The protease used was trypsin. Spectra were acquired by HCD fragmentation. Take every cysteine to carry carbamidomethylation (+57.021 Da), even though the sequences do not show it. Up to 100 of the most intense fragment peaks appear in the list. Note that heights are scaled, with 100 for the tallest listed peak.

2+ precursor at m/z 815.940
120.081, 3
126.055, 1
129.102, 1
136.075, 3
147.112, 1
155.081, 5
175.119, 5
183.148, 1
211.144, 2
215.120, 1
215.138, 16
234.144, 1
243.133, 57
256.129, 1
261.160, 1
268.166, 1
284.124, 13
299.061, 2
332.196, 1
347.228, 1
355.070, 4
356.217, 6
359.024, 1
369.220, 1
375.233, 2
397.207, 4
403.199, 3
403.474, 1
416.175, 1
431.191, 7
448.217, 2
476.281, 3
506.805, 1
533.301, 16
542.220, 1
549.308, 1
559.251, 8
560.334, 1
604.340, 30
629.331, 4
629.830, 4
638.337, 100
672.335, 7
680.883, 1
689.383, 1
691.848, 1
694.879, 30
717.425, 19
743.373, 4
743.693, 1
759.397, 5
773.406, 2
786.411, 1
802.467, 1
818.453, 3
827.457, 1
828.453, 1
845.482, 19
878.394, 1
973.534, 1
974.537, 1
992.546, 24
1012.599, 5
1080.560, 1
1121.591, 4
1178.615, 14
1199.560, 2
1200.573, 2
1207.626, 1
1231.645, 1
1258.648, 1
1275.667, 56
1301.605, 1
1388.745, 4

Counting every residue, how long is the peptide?
Peptide length = 15 residues.

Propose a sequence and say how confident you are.
IELPGEFQIAGTTVR
Match probability: 99%

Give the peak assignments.
y1 at 175.119, y3 at 375.233, y4 at 476.281, y5 at 533.301, y6 at 604.340, y7 at 717.425, y8 at 845.482, y9 at 992.546, y10 at 1121.591, y11 at 1178.615, y12 at 1275.667, y12^2 at 638.337, y13 at 1388.745, y13^2 at 694.879, y14^2 at 759.397, b2 at 243.133, b3 at 356.217, y8-17 at 828.453, y9-18 at 974.537, y12-17 at 1258.648, y12-18^2 at 629.331, b10-18 at 1080.560, a2 at 215.138, internal-PG at 155.081, internal-LP-28 at 183.148, internal-LP at 211.144, internal-LPG at 268.166, internal-PGE at 284.124, internal-ELPG at 397.207, internal-PGEF at 431.191, internal-PGEFQ at 559.251, internal-PGEFQI at 672.335, F immonium at 120.081, y12-18^2 isotope at 629.830

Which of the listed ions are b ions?
b2 and b3.